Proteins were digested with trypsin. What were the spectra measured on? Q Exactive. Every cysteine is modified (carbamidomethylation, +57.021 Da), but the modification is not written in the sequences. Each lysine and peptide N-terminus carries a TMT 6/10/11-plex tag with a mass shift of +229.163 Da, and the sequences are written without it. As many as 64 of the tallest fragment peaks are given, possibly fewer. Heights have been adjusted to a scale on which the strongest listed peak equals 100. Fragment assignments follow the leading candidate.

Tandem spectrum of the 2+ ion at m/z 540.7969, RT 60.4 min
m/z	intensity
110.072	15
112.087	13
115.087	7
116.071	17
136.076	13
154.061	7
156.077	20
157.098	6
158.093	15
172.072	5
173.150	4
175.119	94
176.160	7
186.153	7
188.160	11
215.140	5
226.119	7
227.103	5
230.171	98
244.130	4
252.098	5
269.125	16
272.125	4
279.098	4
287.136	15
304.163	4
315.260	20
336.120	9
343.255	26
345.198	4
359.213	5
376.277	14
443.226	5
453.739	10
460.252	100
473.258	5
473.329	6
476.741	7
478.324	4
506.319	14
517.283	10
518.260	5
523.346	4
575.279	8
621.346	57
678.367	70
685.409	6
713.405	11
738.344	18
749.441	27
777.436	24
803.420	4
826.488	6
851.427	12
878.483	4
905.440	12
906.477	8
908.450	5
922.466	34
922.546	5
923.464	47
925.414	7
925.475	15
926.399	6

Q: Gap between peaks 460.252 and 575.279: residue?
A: The peaks are 115.027 apart, matching aspartate (D) with residue mass 115.027.

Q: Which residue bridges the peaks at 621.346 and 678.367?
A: The two peaks differ by 57.021; this matches glycine (G), residue mass 57.021.

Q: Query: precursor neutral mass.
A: A neutral mass of 1079.579 Da follows from (m/z − 1.00728) × 2.

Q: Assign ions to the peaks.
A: y(1) +R at 175.119 | y(2) +E at 304.163 | y(4) +GV at 460.252 | y(5) +D at 575.279 | y(6) +Y at 738.344 | b(1) +L at 343.255 | b(2) +Y at 506.319 | b(3) +D at 621.346 | b(4) +G at 678.367 | b(5) +V at 777.436 | b(6) +E at 906.477 | y(1)-NH3 at 158.093 | y(2)-NH3 at 287.136 | y(4)-NH3 at 443.226 | a(1) at 315.260 | a(2) at 478.324 | a(5) at 749.441 | a(6) at 878.483 | int GV at 157.098 | int DGV at 272.125 | int YD at 279.098 | int YDG at 336.120 | imm R-NH3 at 112.087 | imm Y at 136.076 | cleaved tag at 230.171

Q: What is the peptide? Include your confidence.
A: LYDGVER
Chance of being right: 0.99

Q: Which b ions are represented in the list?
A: b1, b2, b3, b4, b5 and b6.